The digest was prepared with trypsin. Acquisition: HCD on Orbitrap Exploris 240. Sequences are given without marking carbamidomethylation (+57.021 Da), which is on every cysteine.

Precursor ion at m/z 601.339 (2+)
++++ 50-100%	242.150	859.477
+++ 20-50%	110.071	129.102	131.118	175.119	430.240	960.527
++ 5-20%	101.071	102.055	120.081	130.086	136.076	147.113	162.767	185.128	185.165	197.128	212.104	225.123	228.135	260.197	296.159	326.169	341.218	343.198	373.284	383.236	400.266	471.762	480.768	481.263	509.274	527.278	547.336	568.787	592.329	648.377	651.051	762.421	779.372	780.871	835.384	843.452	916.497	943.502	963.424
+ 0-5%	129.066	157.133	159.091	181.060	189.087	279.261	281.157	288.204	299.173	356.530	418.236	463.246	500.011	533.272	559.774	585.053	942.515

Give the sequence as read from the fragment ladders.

In neutral form, the 2+ precursor at m/z 601.339 has a mass of 1200.663 Da.

y ladder from the C-terminus, baseline water + proton = 19.018:
y1 175.119: +156.101 = R
y3 400.266: +225.147 = a gap, perhaps K + P
y4 547.336: +147.070 = F
y5 648.377: +101.041 = T
y6 762.421: +114.044 = N
y7 859.477: +97.056 = P
y8 960.527: +101.050 = T
Subtract the last y ion from the whole peptide (MH+): 241.14 = a gap, perhaps L/I + Q

b series, N-terminal residue first, counted from a proton (1.007):
b2 242.150: +241.143 = a gap, perhaps L/I + Q
b3 343.198: +101.048 = T

So far the sequence reads [gap 241.143]TPNTF[gap 225.147]R, with masses in place of the unread parts.

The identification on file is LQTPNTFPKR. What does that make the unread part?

LQ accounts for the 241.143 gap (calc. 241.143).
PK accounts for the 225.147 gap (calc. 225.148).
Its calculated mass is 1200.662 Da, and the precursor gives 1200.663.

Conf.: 99%
Fragment matches: 859.477 = y_7, 242.150 = b_2, 960.527 = y_8, 175.119 = y_1, 430.240 = y_7^2, 120.081 = immonium F, 480.768 = y_8^2, 343.198 = b_3, 400.266 = y_3, 225.123 = b_2-NH3, 762.421 = y_6, 547.336 = y_4, 471.762 = y_8-H2O^2, 648.377 = y_5, 943.502 = y_8-NH3, 592.329 = p-H2O^2, 326.169 = b_3-NH3, 101.071 = immonium Q, 383.236 = y_3-NH3, 212.104 = PN internal, 942.515 = y_8-H2O